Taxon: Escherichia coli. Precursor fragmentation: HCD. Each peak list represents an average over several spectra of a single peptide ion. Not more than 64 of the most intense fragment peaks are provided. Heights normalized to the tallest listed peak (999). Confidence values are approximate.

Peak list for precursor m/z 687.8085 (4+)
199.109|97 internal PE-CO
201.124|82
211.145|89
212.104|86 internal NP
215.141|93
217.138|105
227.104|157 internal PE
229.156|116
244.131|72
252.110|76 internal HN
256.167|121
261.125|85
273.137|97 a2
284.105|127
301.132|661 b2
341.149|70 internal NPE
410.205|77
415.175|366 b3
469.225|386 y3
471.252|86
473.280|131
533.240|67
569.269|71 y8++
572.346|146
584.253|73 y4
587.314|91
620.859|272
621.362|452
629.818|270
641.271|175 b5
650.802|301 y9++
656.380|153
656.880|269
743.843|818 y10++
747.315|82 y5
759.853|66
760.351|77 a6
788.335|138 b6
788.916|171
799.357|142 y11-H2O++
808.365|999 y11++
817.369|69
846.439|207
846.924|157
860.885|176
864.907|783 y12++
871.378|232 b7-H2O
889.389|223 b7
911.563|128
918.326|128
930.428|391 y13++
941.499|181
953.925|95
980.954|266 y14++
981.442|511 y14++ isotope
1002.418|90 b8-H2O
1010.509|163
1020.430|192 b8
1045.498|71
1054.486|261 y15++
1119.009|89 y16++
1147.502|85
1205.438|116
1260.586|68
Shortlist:
1. YHNPEFTMLEWYRPHYDMYR: confident, 99%
Elemental formula: C128H170N32O33S2
Backbone bonds with an ion: 14 of 19
Protein's organism: Escherichia coli
Residues the ladder does not order: Y1-H2, R13-H15, M18-R20